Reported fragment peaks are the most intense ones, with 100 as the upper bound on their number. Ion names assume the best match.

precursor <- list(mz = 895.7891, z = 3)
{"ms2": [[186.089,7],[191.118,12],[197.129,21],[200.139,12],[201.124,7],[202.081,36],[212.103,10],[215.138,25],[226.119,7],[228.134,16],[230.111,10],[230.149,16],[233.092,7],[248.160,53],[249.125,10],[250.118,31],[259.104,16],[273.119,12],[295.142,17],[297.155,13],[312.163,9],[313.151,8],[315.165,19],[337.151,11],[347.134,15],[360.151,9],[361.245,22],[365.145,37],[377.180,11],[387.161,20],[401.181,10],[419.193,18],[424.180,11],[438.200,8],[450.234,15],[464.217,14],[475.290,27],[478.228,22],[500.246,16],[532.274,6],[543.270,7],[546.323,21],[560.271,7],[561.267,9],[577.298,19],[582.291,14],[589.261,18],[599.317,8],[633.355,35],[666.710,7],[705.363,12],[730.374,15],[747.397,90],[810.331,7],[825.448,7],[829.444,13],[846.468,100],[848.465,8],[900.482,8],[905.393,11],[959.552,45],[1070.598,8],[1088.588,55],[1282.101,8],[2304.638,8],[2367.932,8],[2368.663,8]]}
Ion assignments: 846.468 [y8]; 747.397 [y7]; 1088.588 [y10]; 248.160 [y2]; 959.552 [y9]; 365.145 [int SNY]; 202.081 [int SN]; 633.355 [y6]; 475.290 [y4]; 215.138 [int IT]; 361.245 [y3]; 478.228 [b4]; 197.129 [int IT-H2O]; 546.323 [y5]; 387.161 [int NSAN]; 577.298 [b5]; 315.165 [b3]; 228.134 [int VQ]; 230.149 [y2-H2O]; 259.104 [int SNG]; 450.234 [a4]; 347.134 [int SNY-H2O]; 730.374 [y7-NH3]; 464.217 [int SNYV]; 297.155 [b3-H2O]; 829.444 [y8-NH3]; 273.119 [int NSA]; 705.363 [b6]; 200.139 [int VQ-CO]; 377.180 [int NYV]; 249.125 [int FT]; 212.103 [int QT-H2O]; 230.111 [int QT]; 360.151 [int TSNG]; 1070.598 [y10-H2O]; 560.271 [b5-NH3]; 186.089 [int AN]; 201.124 [b2]
Best match: LSNYVQTWFTSNGVEIVNSANITK (near certain)
Calculated monoisotopic mass: 2684.3446 Da; Intensity explained: 74%; Cleavages seen: 14 of 23; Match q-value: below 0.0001; Source protein: FAD dependent oxidoreductase family protein (BG04_1960, A0A0B6AMM5); Protein positions: 185-208; Organism: Priestia megaterium

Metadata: Sample organism: Priestia megaterium NBRC 15308 = ATCC 14581. Sample details: strain: NBRC 15308 (ATCC 14581). The peptides come from proteins digested with trypsin. Mass spectrometer: Q Exactive.